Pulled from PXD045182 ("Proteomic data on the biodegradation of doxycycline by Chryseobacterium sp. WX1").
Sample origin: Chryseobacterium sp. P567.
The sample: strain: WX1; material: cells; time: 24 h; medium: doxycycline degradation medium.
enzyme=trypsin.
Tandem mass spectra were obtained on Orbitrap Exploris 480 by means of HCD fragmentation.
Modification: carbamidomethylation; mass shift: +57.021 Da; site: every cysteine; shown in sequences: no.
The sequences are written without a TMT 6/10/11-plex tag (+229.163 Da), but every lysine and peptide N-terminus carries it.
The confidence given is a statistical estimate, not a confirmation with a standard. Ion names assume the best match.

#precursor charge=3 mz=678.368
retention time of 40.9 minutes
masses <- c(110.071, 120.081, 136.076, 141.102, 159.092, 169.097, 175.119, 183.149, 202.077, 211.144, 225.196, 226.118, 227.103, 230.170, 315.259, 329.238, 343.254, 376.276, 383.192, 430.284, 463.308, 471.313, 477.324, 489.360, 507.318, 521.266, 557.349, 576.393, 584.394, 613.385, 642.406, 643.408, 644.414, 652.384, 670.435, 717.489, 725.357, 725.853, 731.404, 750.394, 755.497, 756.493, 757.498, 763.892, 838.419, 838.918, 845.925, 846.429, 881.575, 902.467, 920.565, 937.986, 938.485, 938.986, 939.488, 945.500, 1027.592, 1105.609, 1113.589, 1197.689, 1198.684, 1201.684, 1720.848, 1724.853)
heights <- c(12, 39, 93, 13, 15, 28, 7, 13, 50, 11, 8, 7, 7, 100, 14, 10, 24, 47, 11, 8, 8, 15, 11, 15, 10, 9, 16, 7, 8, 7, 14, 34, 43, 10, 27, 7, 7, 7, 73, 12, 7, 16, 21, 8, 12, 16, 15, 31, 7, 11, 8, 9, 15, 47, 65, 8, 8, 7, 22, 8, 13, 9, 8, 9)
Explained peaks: none
Match: unknown
Observed mass: 2032.082 Da